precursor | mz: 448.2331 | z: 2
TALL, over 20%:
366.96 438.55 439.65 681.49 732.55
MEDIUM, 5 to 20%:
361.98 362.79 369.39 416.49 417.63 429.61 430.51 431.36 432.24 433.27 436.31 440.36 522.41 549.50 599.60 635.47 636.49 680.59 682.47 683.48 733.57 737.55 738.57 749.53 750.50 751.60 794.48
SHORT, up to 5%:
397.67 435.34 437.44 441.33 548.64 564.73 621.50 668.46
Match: YPDM(ox)IIK - probable, 95%
Monoisotopic mass: 894.4521 Da; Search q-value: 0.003; Neutral mass: 894.452 Da; Residues the ladder does not order: D3-I6
Peaks accounted for: y6^2 at 366.96, prec-H2O^2 at 439.65, y5 at 635.47, y6 at 732.55, y6 M+1 at 733.57, b6 at 749.53, b6 M+1 at 750.50

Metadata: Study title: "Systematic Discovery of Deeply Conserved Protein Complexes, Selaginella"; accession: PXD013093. Sample from Selaginella moellendorffii. Sample details: run type: fraction series; material: green tissue; extract: native protein extract, size exclusion chromatography; fraction: SEC fraction 26. Digest: trypsin. Run on Orbitrap Fusion Lumos. Fragment masses are of low resolution, good to about 0.5 m/z.